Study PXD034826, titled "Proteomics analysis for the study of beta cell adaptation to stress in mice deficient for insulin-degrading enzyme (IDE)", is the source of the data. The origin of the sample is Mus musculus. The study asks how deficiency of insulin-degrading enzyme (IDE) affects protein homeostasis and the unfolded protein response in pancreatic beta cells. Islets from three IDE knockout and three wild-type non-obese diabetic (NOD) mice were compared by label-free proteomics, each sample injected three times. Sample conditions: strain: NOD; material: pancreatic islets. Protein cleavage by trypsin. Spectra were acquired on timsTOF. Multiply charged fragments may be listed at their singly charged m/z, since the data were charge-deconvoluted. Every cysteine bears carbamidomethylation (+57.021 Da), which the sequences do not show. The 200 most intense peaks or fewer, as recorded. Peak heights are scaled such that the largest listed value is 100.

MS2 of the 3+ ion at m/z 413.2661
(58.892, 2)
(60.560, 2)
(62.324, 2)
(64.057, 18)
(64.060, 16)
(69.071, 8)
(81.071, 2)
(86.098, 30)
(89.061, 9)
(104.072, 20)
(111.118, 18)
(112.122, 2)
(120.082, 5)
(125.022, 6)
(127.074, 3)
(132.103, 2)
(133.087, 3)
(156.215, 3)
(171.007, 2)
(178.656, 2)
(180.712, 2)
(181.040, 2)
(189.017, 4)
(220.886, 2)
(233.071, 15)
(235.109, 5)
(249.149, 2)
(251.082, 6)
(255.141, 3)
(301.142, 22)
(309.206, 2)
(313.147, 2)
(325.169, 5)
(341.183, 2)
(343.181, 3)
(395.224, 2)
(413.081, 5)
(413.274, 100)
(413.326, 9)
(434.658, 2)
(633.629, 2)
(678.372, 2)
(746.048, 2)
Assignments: 86.098 -> Imm-L/I; 343.181 -> b2
Shortlist:
  WRLVPLKLGR: 60%
  another sequence or form: 40%